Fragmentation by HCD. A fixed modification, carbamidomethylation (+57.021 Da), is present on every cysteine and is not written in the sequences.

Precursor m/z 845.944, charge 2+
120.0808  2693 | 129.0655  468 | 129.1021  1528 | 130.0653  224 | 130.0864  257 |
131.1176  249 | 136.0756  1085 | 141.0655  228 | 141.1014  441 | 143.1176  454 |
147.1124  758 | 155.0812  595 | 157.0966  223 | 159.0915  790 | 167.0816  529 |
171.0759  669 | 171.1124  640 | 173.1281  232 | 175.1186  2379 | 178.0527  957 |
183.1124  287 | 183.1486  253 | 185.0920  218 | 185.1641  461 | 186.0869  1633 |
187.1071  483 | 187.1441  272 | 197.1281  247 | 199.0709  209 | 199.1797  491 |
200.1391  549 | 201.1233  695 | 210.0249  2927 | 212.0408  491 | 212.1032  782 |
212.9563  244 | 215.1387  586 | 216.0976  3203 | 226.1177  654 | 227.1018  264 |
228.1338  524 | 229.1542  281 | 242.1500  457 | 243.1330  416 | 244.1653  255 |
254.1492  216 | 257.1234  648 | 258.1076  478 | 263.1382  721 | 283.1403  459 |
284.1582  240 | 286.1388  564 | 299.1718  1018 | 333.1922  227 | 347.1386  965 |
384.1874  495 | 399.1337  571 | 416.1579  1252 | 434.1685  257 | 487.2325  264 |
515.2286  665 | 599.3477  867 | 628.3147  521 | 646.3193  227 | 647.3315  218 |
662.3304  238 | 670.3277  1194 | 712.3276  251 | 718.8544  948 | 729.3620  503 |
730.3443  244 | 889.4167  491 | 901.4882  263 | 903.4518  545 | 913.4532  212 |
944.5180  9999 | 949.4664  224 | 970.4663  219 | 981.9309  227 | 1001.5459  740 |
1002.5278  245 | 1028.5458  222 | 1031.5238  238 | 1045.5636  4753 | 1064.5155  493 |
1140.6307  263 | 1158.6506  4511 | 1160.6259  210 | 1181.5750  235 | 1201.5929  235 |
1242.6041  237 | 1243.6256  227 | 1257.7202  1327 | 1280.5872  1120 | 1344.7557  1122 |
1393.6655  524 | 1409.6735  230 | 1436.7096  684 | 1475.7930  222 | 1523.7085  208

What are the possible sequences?
- TNMSVLTPFTPVIDR	99%

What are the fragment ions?
120.08 imm F
175.12 y1
187.11 internal SV
187.14 internal LT-28
197.13 internal PV
199.07 b2-17
215.14 internal LT
216.10 b2
347.14 b3
416.16 b4-18
434.17 b4
515.23 b5-18
599.35 y5
628.31 b6-18
646.32 b6
729.36 b7-18
730.34 b7-17
944.52 y8
1028.55 y9-17
1045.56 y9
1140.63 y10-18
1158.65 y10
1257.72 y11
1344.76 y12
1475.79 y13

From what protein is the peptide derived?
1,4-alpha-glucan-branching enzyme (GBE1, Q04446), residues 501 to 515.

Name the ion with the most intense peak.
You are looking at y8 at m/z 944.5180, which corresponds to the last 8 residues (PFTPVIDR), charge 1+.